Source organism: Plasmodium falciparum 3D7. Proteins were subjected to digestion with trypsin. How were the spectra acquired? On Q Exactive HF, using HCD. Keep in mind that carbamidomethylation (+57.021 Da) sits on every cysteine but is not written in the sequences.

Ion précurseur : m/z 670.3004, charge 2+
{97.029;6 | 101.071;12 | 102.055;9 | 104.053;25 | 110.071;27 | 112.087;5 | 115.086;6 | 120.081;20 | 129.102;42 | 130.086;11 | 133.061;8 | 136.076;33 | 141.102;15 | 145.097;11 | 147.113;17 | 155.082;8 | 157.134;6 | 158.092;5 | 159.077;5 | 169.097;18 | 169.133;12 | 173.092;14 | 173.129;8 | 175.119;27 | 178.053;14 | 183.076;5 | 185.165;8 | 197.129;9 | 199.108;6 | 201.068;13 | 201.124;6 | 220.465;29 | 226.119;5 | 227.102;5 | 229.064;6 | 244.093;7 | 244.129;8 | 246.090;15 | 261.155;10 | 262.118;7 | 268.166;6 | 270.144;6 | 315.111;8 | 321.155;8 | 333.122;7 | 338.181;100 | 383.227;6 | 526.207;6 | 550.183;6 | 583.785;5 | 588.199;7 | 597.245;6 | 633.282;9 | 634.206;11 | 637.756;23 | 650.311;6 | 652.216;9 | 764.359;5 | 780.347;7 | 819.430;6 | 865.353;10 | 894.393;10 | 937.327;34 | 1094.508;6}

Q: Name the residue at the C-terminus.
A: Residue: lysine (K).

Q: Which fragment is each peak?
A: {"E immonium": 102.06, "M immonium": 104.05, "F immonium": 120.08, "y1-H2O": 129.10, "y1-NH3": 130.09, "y1": 147.11, "b2-NH3": 229.06, "y2-NH3": 244.13, "b2": 246.09, "y2": 261.16, "b3-H2O": 315.11, "b3": 333.12, "y5": 633.28, "y6": 780.35, "y7": 894.39, "y9": 1094.51}

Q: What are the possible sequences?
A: MNSINFNEENK
Confidence: firm, 99%

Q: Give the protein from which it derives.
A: histone acetyltransferase (PF3D7_0823300, Q8IB67), residues 408 to 418.

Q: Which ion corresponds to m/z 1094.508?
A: m/z 1094.508 is labelled y9, which refers to the last 9 residues (SINFNEENK), charge 1+.

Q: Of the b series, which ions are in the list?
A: b2 and b3.

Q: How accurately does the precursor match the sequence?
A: The calculated m/z comes out at 670.3010, for an error of -0.9 ppm.